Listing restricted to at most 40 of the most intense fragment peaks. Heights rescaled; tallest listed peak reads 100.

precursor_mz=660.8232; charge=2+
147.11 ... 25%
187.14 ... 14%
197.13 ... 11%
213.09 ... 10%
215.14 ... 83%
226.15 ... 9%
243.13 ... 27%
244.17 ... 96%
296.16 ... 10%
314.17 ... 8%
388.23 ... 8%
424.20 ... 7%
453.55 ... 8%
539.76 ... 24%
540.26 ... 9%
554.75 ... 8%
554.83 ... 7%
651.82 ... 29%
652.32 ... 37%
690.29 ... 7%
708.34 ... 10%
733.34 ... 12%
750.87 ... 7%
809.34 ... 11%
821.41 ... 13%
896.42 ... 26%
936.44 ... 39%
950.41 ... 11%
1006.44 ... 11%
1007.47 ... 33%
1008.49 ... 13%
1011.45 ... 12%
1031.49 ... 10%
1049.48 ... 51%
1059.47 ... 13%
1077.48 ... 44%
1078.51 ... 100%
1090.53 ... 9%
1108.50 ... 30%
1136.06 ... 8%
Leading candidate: EIAADLEANGAPK with a sodium ion in place of a proton (+21.982 Da) (unlocalised) - 90%
Protein match: cytochrome-c oxidase (fixN, Q6MK05); Residues: 670-682; Species: Bdellovibrio bacteriovorus; Precursor neutral mass: 1319.632 Da
Ions assigned:
y1 147.11
a2 215.14
y2-H2O 226.15
b2 243.13
y2 244.17
b3-H2O 296.16
b3 314.17
y11++ 539.76
parent-H2O++ 651.82
parent-NH3++ 652.32
y7 708.34
y8 821.41
y9 936.44
b10 1006.44
y10 1007.47
a11 1049.48
b11-H2O 1059.47
b11 1077.48
y11 1078.51

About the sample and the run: Sample details: organism: Bdellovibrio bacteriovorus; material: cells; extract: whole cell extract; method: Q Exactive, HCD, 120 min gradient. Digest: trypsin. These are HCD spectra.